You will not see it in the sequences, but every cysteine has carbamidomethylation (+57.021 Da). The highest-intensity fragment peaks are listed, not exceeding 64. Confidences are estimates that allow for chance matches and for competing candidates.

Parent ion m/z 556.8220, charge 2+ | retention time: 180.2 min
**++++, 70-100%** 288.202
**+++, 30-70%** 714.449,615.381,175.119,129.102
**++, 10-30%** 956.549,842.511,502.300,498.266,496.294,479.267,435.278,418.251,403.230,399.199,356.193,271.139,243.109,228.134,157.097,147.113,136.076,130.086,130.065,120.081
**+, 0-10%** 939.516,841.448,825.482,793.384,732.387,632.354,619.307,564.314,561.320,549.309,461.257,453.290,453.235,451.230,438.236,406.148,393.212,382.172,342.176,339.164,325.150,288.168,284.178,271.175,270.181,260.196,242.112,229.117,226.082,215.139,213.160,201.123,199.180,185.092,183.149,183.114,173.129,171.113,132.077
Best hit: [Carbamyl]-LNQVLVDIR (confidence 99%)
Modifications: carbamylation on the N-terminus
Molecular formula: C48H85N15O15
Theoretical neutral mass: 1111.6350 Da
Mass error: -4.9 ppm
Explained intensity: 62%
Source protein: Anillin (ANLN, Q9NQW6)
Location: 1102-1110
Taxon: Homo sapiens
Precursor neutral mass: 1111.629 Da
Peak annotations: 129.102: a1 | 157.097: b1 | 175.119: y1 | 201.123: int DI-28 | 213.160: int VL | 228.134: int QV | 229.117: int DI | 243.109: int NQ | 271.139: b2 | 271.175: y2-17 | 288.202: y2 | 342.176: int NQV | 382.172: b3-17 | 399.199: b3 | 403.230: y3 | 498.266: b4 | 502.300: y4 | 615.381: y5 | 714.449: y6 | 825.482: y7-17 | 842.511: y7 | 939.516: y8-17 | 956.549: y8

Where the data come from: Sample from Homo sapiens. Experimental condition: run type: fraction series; strain: HEK293; material: cells; dose: 250 µg peptide; fraction: 01. The sample was digested using trypsin. Dissociation method: HCD.